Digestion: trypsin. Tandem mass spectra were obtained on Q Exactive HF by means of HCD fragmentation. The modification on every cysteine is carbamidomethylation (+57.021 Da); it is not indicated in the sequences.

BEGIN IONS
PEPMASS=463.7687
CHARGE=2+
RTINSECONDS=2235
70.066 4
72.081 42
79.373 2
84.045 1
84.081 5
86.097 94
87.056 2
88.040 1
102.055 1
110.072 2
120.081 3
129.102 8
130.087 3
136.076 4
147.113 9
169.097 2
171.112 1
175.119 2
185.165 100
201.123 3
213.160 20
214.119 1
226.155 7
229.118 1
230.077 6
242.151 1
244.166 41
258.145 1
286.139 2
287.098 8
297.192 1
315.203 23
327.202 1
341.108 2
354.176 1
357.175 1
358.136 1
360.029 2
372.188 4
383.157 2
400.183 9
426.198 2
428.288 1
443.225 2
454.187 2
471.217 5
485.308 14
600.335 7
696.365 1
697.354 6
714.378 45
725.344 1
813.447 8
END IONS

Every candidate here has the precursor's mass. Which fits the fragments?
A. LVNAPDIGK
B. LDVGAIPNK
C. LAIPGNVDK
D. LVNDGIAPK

Result: D, LVNDGIAPK.

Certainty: 0.99
Annotation: P immonium 70.07, V immonium 72.08, K-NH3 immonium 84.08, L/I immonium 86.10, N immonium 87.06, D immonium 88.04, y1-H2O 129.10, y1-NH3 130.09, y1 147.11, internal AP 169.10, internal GI 171.11, a2 185.17, b2 213.16, internal VN 214.12, y2-H2O 226.16, internal ND 230.08, internal GIA 242.15, y2 244.17, internal DGI 286.14, internal NDG 287.10, y3-H2O 297.19, y3 315.20, b3 327.20, internal DGIA 357.18, internal NDGI 400.18, y4 428.29, y5 485.31, y6 600.34, y7-H2O 696.37, y7-NH3 697.35, y7 714.38, y8 813.45